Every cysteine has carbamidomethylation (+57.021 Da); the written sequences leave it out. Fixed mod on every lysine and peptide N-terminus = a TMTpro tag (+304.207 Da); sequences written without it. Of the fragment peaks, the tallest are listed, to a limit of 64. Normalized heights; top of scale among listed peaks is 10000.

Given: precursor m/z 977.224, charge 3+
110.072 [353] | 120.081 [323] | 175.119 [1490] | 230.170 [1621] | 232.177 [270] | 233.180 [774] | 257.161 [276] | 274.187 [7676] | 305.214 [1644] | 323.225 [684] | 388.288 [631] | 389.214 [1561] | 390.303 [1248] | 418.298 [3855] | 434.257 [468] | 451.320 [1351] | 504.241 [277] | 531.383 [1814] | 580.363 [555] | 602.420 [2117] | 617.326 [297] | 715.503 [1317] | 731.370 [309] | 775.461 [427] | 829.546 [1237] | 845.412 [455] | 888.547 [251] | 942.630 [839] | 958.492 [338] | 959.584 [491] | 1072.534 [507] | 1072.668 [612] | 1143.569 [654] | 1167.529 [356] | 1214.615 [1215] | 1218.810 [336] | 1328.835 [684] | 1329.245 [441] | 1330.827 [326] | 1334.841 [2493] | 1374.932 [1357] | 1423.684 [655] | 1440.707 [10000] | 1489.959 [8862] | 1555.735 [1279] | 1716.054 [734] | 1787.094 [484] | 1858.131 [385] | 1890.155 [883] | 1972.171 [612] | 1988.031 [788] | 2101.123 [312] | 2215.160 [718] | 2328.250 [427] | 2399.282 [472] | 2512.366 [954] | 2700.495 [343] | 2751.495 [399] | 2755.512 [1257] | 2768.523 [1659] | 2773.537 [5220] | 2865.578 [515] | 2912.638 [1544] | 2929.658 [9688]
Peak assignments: [(175.12, "y1"), (274.19, "y2"), (389.21, "y3"), (504.24, "y4"), (617.33, "y5"), (731.37, "y6"), (845.41, "y7"), (958.49, "y8"), (1072.53, "y9"), (1143.57, "y10"), (1214.62, "y11"), (1440.71, "y13"), (1555.74, "y14"), (1988.03, "y15"), (2101.12, "y16"), (2215.16, "y17"), (2328.25, "y18"), (2399.28, "y19"), (2512.37, "y20"), (418.30, "b1"), (531.38, "b2"), (602.42, "b3"), (715.50, "b4"), (829.55, "b5"), (942.63, "b6"), (1374.93, "b7"), (1489.96, "b8"), (1716.05, "b10"), (1787.09, "b11"), (1858.13, "b12"), (1972.17, "b13"), (257.16, "y2-NH3"), (1423.68, "y13-NH3"), (390.30, "a1"), (2929.66, "prec"), (775.46, "int NIKD"), (305.21, "intact tag")]
What it could be: {"IIAINIKDPEAANLNNIDDVR": 0.99}
Modifications: only the fixed ones
Theoretical neutral mass: 2928.6530 Da
Share of listed intensity explained: 73%
Backbone bonds with an ion: 19 of 20
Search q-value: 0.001
Source protein: inorganic diphosphatase (PPA1, A0A9F5IYZ9)
Residues whose order the peaks leave open: P9-E10

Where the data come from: Species sampled: Python bivittatus. Experimental condition: material: heart ventricle tissue; mixed: pooled feeding timepoints (TMT multiplex). Digestion was done with trypsin. MS used: Q Exactive HF-X. Multiply charged fragments may be listed at their singly charged m/z, since the data were charge-deconvoluted.